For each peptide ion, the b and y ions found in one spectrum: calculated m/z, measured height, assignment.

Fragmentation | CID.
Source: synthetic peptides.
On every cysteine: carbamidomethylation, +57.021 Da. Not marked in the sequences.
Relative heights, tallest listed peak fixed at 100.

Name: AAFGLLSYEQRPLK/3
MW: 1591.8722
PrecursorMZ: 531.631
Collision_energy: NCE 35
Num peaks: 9
290.1499 2 b3
460.2554 3 b5
467.2613 1 y7 2+
510.7773 6 y8 2+
567.3193 12 y9 2+
623.8613 6 y10 2+
652.3721 15 y11 2+
725.9062 100 y12 2+
761.4248 5 y13 2+

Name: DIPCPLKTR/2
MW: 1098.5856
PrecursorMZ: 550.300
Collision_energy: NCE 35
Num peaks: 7
229.1183 1 b2
387.7182 2 y6 2+
436.2446 100 y7 2+
492.7866 24 y8 2+
614.3984 13 y5
774.4291 2 y6
871.4818 14 y7

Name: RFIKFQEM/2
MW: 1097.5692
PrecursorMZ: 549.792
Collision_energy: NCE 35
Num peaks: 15
279.1009 18 y2
304.1768 8 b2
346.7158 3 b5 2+
407.1595 5 y3
410.7451 15 b6 2+
417.2609 100 b3
471.7413 5 y7 2+
475.2664 92 b7 2+
545.3558 33 b4
682.3229 15 y5
692.4243 44 b5
795.4069 8 y6
820.4828 56 b6
942.4753 3 y7
949.5254 5 b7

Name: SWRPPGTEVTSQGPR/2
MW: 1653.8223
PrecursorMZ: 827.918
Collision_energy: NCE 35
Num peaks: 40
272.1717 3 y2
274.1186 5 b2
329.1932 4 y3
372.7036 1 y7 2+
391.7008 2 b7 2+
430.2197 41 b3
437.2249 2 y8 2+
456.2221 4 b8 2+
457.2518 3 y4
487.7487 1 y9 2+
505.7563 3 b9 2+
516.2595 1 y10 2+
527.2725 2 b4
544.2838 4 y5
556.2802 4 b10 2+
564.7858 3 y11 2+
599.7962 2 b11 2+
613.3122 35 y12 2+
624.3253 1 b5
645.3315 6 y6
681.3467 9 b6
691.3628 5 y13 2+
692.3362 7 b13 2+
740.8626 2 b14 2+
744.3999 16 y7
782.3944 14 b7
784.4024 30 y14 2+
873.4424 6 y8
911.4370 33 b8
974.4902 6 y9
1010.5054 6 b9
1031.5116 21 y10
1111.5531 4 b10
1128.5643 12 y11
1198.5851 4 b11
1225.6172 100 y12
1326.6437 5 b12
1381.7183 1 y13
1383.6652 6 b13
1480.7179 2 b14

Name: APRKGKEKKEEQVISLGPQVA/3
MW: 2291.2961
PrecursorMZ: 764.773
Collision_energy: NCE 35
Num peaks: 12
414.2347 5 y4
471.2562 10 y5
584.3402 5 y6
671.3723 15 y7
705.3966 10 b12 2+
754.9308 15 b13 2+
811.4728 100 b14 2+
854.9888 30 b15 2+
911.5309 70 b16 2+
940.0416 85 b17 2+
988.5680 5 b18 2+
1052.5973 60 b19 2+

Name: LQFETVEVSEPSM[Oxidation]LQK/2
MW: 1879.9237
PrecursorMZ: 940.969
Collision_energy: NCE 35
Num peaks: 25
388.2554 4 y3
389.2183 2 b3
518.2609 3 b4
535.2908 2 y4
619.3086 3 b5
622.3229 2 y5
718.3770 11 b6
719.3756 100 y6
820.3978 6 y14 2+
847.4196 9 b7
848.4182 34 y7
884.4271 1 y15 2+
935.4503 1 y8
946.4880 4 b8
1033.5200 9 b9
1034.5187 27 y9
1162.5626 16 b10
1163.5613 43 y10
1262.6296 7 y11
1363.6774 7 y12
1492.7200 3 y13
1493.6829 5 b13
1606.7668 2 b14
1639.7883 3 y14
1734.8254 4 b15

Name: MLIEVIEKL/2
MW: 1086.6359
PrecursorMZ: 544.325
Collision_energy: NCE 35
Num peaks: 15
245.1318 41 b2
260.1969 12 y2
358.2159 16 b3
389.2395 12 y3
422.2629 9 y7 2+
478.7779 100 b8 2+
487.2585 30 b4
502.3235 21 y4
586.3269 32 b5
601.3920 16 y5
699.4109 29 b6
730.4345 43 y6
828.4536 65 b7
843.5186 86 y7
956.5485 57 b8

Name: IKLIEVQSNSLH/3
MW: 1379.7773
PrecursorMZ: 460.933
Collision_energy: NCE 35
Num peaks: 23
156.0768 8 y1
242.1863 18 b2
269.1608 3 y2
279.1375 8 y5 2+
299.2021 3 b5 2+
343.1668 43 y6 2+
348.7364 31 b6 2+
355.2704 7 b3
356.1928 18 y3
392.7010 20 y7 2+
412.7657 52 b7 2+
468.3544 21 b4
470.2358 20 y4
513.3031 11 b9 2+
557.2678 100 y5
570.3064 39 y10 2+
597.3970 28 b5
613.3611 3 b11 2+
634.3539 13 y11 2+
685.3264 23 y6
696.4655 33 b6
784.3948 3 y7
824.5240 7 b7

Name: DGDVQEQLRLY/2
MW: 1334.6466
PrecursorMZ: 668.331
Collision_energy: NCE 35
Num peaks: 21
288.0826 14 b3
295.1652 27 y2
387.1510 11 b4
451.2664 58 y3
475.2587 1 y7 2+
515.2096 8 b5
521.2516 85 b9 2+
524.7929 5 y8 2+
564.3504 32 y4
577.7936 100 b10 2+
582.3064 2 y9 2+
610.8171 2 y10 2+
644.2522 11 b6
692.4090 18 y5
772.3108 12 b7
821.4516 28 y6
885.3948 36 b8
949.5101 35 y7
1041.4960 67 b9
1048.5786 4 y8
1154.5801 11 b10

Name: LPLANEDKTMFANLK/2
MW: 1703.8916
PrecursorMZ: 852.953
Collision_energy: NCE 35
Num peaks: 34
260.1969 3 y2
324.2282 5 b3
374.2398 8 y3
395.2653 7 b4
441.2400 2 b8 2+
445.2769 10 y4
476.7679 2 y8 2+
509.3082 7 b5
534.2813 2 y9 2+
592.3453 17 y5
598.8026 1 y10 2+
638.3508 9 b6
655.8241 10 y11 2+
666.3369 3 b12 2+
691.3427 39 y12 2+
723.3858 25 y6
747.8847 38 y13 2+
753.3777 30 b7
779.9003 15 b14 2+
796.4111 100 y14 2+
824.4335 29 y7
881.4727 15 b8
952.5284 29 y8
982.5204 6 b9
1067.5554 31 y9
1113.5609 11 b10
1196.5980 16 y10
1260.6293 13 b11
1310.6409 29 y11
1331.6664 14 b12
1381.6780 18 y12
1445.7094 10 b13
1494.7621 12 y13
1558.7933 6 b14

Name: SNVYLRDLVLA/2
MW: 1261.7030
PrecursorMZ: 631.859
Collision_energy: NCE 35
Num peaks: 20
202.0822 3 b2
203.1390 17 y2
301.1506 3 b3
302.2074 4 y3
415.2915 1 y4
424.7167 14 b7 2+
464.2140 2 b4
481.7871 6 y8 2+
531.3213 62 y9 2+
577.2980 4 b5
587.3350 94 b10 2+
588.3428 65 y10 2+
686.4196 6 y6
733.3992 6 b6
799.5036 6 y7
848.4261 2 b7
961.5101 21 b8
962.5670 20 y8
1060.5786 100 b9
1061.6354 59 y9

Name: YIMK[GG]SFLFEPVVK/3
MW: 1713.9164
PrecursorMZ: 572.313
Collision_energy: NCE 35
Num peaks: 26
246.1812 2 y2
277.1547 22 b2
345.2496 2 y3
359.7103 13 y6 2+
369.1862 2 b5 2+
408.1952 6 b3
416.2524 15 y7 2+
442.3024 18 y4
442.7204 11 b6 2+
489.7866 3 y8 2+
499.2624 33 b7 2+
533.3026 3 y9 2+
637.3179 4 b9 2+
650.3331 5 b4
654.3715 14 y10 2+
685.8443 3 b10 2+
718.4134 66 y6
719.8918 100 y11 2+
735.3785 4 b11 2+
737.3651 6 b5
776.4338 6 y12 2+
784.9127 4 b12 2+
831.4974 12 y7
884.4335 9 b6
978.5659 1 y8
997.5176 7 b7

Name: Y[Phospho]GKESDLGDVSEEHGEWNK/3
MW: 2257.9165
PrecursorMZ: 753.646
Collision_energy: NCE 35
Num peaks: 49
261.1557 6 y2
288.6425 2 y4 2+
301.0584 13 b2
323.1176 2 b5 2+
380.6311 3 b6 2+
385.6826 9 y6 2+
429.1534 22 b3
437.1731 2 b7 2+
447.2350 20 y3
450.2039 6 y7 2+
465.6839 3 b8 2+
514.7252 3 y8 2+
523.1973 9 b9 2+
558.1960 31 b4
572.7316 9 b10 2+
576.2776 13 y4
607.7755 55 y10 2+
616.2476 11 b11 2+
633.2991 45 y5
645.2280 9 b5
665.2889 13 y11 2+
680.7689 7 b12 2+
693.7997 20 y12 2+
745.2902 36 b13 2+
760.2549 12 b6
770.3580 26 y6
807.8552 11 y14 2+
813.8196 23 b14 2+
842.3303 9 b15 2+
851.3712 21 y15 2+
873.3390 11 b7
899.4006 14 y7
906.8516 61 b16 2+
915.8925 100 y16 2+
930.3605 8 b8
979.9399 5 y17 2+
999.8913 15 b17 2+
1008.4507 7 y18 2+
1028.4432 17 y8
1045.3875 54 b9
1056.9127 37 b18 2+
1115.4752 37 y9
1144.4558 11 b10
1214.5437 7 y10
1231.4878 5 b11
1329.5706 1 y11
1360.5304 10 b12
1386.5920 2 y12
1489.5730 6 b13